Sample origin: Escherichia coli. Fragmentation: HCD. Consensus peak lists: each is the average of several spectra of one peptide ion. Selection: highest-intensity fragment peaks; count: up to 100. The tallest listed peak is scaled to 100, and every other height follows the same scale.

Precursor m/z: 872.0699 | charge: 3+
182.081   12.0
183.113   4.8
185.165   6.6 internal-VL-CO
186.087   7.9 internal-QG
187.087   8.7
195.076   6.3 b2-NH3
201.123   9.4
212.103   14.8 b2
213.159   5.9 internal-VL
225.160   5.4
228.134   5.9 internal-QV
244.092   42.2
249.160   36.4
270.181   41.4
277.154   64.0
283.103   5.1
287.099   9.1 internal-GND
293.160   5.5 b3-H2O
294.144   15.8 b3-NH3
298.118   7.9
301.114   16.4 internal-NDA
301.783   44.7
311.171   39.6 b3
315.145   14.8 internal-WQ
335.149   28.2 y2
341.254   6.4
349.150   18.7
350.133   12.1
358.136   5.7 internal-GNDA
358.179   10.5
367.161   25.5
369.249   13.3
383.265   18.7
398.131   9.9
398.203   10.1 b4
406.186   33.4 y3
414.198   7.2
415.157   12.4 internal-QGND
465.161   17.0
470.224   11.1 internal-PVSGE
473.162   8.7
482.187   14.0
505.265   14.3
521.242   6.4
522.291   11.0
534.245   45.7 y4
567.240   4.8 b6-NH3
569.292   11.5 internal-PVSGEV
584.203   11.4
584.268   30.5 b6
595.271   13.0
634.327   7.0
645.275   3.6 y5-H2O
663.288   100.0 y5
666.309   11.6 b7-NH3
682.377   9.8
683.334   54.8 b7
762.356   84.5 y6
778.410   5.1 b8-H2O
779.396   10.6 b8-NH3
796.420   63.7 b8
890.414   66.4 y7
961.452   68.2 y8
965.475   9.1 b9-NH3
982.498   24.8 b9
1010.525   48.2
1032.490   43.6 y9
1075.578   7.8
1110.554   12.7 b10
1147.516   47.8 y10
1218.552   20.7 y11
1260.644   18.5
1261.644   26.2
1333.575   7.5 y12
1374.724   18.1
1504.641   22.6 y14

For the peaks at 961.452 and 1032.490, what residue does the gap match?
A residue mass of 71.037, that of alanine (A), matches the observed gap of 71.038.

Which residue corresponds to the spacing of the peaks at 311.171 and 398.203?
A difference of 87.032 is observed; it matches serine (S), residue mass 87.032.

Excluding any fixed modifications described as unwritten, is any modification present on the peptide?
Yes. The peptide carries the following: carbamidomethylation on C23.

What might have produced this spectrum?
NPVSGEVLWQGNDADAAQVEQAC[+57.0215]R
Probability correct: 99%